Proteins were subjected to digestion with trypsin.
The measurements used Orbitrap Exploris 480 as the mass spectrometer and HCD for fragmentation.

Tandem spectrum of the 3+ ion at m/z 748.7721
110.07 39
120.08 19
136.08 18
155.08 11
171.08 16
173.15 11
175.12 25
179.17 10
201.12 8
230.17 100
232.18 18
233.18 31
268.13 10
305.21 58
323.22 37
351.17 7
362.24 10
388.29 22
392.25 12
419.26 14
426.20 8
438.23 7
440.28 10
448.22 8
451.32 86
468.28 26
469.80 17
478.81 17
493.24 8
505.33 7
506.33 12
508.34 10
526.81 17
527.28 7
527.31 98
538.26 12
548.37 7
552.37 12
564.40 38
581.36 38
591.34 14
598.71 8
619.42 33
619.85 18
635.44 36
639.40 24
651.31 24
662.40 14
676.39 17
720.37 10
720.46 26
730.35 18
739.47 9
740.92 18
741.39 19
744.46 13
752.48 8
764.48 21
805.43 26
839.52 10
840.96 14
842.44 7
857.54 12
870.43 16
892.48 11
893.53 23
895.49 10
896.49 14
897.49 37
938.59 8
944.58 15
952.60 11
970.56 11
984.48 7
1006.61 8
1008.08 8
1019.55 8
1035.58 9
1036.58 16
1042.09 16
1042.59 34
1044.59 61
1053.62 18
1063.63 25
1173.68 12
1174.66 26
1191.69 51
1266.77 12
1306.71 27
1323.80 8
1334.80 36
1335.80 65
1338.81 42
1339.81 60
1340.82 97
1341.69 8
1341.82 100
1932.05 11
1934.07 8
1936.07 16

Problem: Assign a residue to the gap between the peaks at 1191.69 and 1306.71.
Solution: The match is asparagine (N) with deamidation: gap 115.02, residue mass 115.03.

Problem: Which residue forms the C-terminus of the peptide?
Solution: It is lysine (K).

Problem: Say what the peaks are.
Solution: 451.32 y1; 564.40 y2; 635.44 y3; 764.48 y4; 893.53 y5; 1006.61 y6; 1063.63 y7; 1191.69 y8; 1306.71 y9; 419.26 b1; 938.59 b3; 469.80 b3^2; 1053.62 b4; 527.31 b4^2; 591.34 b5^2; 619.85 b6^2; 676.39 b7^2; 740.92 b8^2; 805.43 b9^2; 840.96 b10^2; 897.49 b11^2; 1173.68 y8-H2O; 1174.66 y8-NH3; 1036.58 b4-NH3; 305.21 whole tag

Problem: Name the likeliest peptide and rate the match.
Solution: [+304.2071]-NSK[+304.2071]N[+0.9840]QGIEEALK[+304.2071] (confidence 99%)

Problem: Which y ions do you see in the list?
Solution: y1, y2, y3, y4, y5, y6, y7, y8 and y9.

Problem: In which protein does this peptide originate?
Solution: Vinculin (VCL, P18206), residues 217 to 228.

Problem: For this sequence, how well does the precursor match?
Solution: The theoretical value, m/z 748.7720, yields a relative error of +0.1 ppm.